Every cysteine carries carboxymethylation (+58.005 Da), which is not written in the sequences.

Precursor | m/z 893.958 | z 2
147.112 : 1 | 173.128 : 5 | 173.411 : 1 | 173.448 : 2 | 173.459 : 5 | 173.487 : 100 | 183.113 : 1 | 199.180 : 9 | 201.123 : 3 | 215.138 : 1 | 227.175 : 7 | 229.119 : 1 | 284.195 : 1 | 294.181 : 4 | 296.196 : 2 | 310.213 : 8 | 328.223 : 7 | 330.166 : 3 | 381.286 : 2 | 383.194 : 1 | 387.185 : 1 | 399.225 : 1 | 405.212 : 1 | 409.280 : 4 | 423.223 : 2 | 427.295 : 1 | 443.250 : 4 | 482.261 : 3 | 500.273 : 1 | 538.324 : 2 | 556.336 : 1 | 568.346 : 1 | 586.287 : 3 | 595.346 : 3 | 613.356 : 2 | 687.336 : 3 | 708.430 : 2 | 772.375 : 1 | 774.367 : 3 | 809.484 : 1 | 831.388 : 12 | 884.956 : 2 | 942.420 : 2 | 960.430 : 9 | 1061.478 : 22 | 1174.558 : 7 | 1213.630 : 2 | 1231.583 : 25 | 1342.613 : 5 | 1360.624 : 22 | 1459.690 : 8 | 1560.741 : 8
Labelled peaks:
y1	147.112
int. TV-CO	173.128
int. TV-H2O	183.113
a2	199.180
int. TV	201.123
int. LT	215.138
b2	227.175
int. VE	229.119
y2	294.181
b3-H2O	310.213
b3	328.223
int. TVE	330.166
int. TVEG	387.185
int. VEGL	399.225
y3-H2O	405.212
b4-H2O	409.280
y3	423.223
b4	427.295
int. LTVE	443.250
b5-H2O	538.324
b5	556.336
y4	586.287
b6-H2O	595.346
b6	613.356
y5	687.336
b7-H2O	708.430
y6	774.367
b8-H2O	809.484
y7	831.388
prec-H2O 2+	884.956
y8-H2O	942.420
y8	960.430
y9	1061.478
y10	1174.558
y11	1231.583
y12-H2O	1342.613
y12	1360.624
y13	1459.690
y14	1560.741
Possible sequences:
1) ILTVEGLTEGSTYEFK - very strong, 99%
Mods: none; Chemical formula: C81H127N17O28; Monoisotopic mass: 1785.9036 Da; Bond coverage: 14 of 15; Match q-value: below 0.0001; Precursor neutral mass: 1785.901 Da; Stretches of unproven order: none

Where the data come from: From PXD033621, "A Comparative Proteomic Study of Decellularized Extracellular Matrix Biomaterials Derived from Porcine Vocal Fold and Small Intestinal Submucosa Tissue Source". Sample source (organism): Sus scrofa. Sample conditions: material: vocal fold; treatment: native (not decellularized). The digestion used trypsin. The instrument was Orbitrap Fusion.